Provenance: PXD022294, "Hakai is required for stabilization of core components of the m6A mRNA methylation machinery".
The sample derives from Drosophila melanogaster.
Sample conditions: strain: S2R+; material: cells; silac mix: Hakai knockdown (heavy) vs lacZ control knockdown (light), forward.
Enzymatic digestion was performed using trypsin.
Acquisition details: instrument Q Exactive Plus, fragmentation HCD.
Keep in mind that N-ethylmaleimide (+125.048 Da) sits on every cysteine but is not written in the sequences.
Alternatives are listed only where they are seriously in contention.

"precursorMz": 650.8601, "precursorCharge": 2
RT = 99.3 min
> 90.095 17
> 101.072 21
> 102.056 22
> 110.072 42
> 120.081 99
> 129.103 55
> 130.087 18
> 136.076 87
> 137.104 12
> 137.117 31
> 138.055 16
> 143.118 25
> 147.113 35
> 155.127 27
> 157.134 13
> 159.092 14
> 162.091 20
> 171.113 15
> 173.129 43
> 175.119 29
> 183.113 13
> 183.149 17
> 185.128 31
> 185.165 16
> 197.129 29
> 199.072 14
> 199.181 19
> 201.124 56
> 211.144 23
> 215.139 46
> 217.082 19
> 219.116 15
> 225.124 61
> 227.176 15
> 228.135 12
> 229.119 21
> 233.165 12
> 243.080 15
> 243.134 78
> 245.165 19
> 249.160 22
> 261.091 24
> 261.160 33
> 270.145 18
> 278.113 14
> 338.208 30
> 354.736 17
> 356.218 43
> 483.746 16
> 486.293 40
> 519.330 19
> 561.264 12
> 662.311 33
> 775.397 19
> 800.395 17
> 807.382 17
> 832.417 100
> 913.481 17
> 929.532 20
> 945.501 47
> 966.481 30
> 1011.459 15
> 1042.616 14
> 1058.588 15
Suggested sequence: ELLLGLTEEQR, high, 99%
Theoretical neutral mass: 1299.7034 Da
Matched intensity: 31%
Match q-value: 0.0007
Source protein: LD30467p (M1BP, Q9VHM3)
Residues: 82-92
Neutral mass: 1299.706 Da
Order taken from the database: E1-L2, E8-Q10
Fragment annotation: 175.12: y_1, 561.26: y_4, 662.31: y_5, 775.40: y_6, 832.42: y_7, 945.50: y_8, 1058.59: y_9, 243.13: b_2, 356.22: b_3, 225.12: b_2-H2O, 338.21: b_3-H2O, 102.06: a_1, 215.14: a_2, 101.07: imm Q